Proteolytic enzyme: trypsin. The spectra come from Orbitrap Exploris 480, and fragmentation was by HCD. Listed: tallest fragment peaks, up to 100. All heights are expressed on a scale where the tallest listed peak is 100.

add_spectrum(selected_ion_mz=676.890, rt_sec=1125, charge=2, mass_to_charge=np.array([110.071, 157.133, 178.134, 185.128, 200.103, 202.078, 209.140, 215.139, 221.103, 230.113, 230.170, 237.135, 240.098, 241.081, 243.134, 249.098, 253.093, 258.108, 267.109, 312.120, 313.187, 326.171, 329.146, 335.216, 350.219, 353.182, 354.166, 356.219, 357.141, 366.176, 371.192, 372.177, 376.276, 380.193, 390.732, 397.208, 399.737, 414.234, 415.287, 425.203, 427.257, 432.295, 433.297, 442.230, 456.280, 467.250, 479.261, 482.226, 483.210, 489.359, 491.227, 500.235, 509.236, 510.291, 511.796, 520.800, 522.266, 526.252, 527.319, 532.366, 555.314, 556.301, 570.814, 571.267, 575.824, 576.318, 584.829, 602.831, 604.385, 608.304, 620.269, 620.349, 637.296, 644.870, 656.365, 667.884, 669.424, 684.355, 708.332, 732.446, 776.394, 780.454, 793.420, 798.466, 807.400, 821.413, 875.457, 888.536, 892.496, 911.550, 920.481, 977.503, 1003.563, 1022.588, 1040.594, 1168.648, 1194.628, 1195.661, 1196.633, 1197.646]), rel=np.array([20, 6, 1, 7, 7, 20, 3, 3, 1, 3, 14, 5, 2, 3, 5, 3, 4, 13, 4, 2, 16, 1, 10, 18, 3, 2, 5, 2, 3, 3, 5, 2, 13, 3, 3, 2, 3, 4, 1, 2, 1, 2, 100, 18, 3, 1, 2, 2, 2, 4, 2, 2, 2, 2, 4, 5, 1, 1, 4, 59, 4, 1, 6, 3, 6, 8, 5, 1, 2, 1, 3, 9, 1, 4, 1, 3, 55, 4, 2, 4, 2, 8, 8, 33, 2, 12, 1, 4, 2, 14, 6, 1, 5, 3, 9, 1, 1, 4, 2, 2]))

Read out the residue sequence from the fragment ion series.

From precursor m/z 676.890 and charge 2+, the neutral mass comes to 1351.765 Da.

Reading the y ions from the C-terminus, with water plus a proton (19.018) as the start:
y1 376.276: +357.258 = K(+229.16)
y2 433.297: +57.021 = G
y3 532.366: +99.069 = V
y4 669.424: +137.058 = H
y5 798.466: +129.042 = E
y6 911.550: +113.084 = L/I
y7 1040.594: +129.044 = E
y8 1168.648: +128.054 = Q
The last y ion falls 184.12 short of MH+, which corresponds to a gap that may be A + L/I (this step gives no order)

b-ion series, N-terminus onward, starting at 1.007 (a proton):
b2 185.128: +184.121 = a gap that may be A + L/I (this step gives no order)
b3 313.187: +128.059 = Q
b4 442.230: +129.043 = E
b5 555.314: +113.084 = L/I
b6 684.355: +129.041 = E
b7 821.413: +137.058 = H
b8 920.481: +99.068 = V
b9 977.503: +57.022 = G
(MH+ - H2O) less the final b ion: 357.26 = K(+229.16)

Combined: [gap 184.121]QELEHVGK[TMT6plex]. These steps give only the mass of each gap. Read L as L or I.

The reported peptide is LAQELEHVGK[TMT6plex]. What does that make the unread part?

184.121 = LA (calculated 184.121)
Whole peptide: calculated 1351.766 Da, measured 1351.765.

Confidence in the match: very high
Peak assignments: 433.297 (y2) | 532.366 (y3) | 669.424 (y4) | 798.466 (y5) | 110.071 (H immonium) | 442.230 (b4) | 313.187 (b3) | 911.550 (y6) | 230.170 (tag ion) | 376.276 (y1) | 258.108 (int(QE)) | 821.413 (b7) | 329.146 (int(AQE)) | 1040.594 (y7) | 620.349 (y9^2+) | 793.420 (a7) | 576.318 (y8-NH3^2+) | 780.454 (y5-H2O) | 200.103 (int(AQ)) | 185.128 (b2) | 575.824 (y8-H2O^2+) | 157.133 (a2) | 920.481 (b8) | 354.166 (int(ELE-H2O)) | 371.192 (int(QEL)) | 584.829 (y8^2+) | 243.134 (int(EL)) | 237.135 (int(HV)) | 520.800 (y7^2+) | 555.314 (b5) | 684.355 (b6) | 511.796 (y7-H2O^2+) | 267.109 (int(EH)) | 414.234 (a4) | 527.319 (a5) | 667.884 (prec-H2O^2+) | 380.193 (int(LEH)) | 456.280 (y6^2+) | 390.732 (y5-H2O^2+) | 230.113 (int(QE-CO)) | 399.737 (y5^2+) | 366.176 (int(EHV)) | 1022.588 (y7-H2O) | 209.140 (int(HV-CO)) | 249.098 (int(EH-H2O)) | 215.139 (int(EL-CO)) | 240.098 (int(QE-H2O)) | 372.177 (int(ELE)) | 509.236 (int(ELEH)) | 425.203 (b4-NH3) | 353.182 (int(QEL-H2O)) | 500.235 (int(QELE)) | 479.261 (int(LEHV)) | 1168.648 (y8) | 656.365 (a6) | 415.287 (y2-H2O) | 977.503 (b9)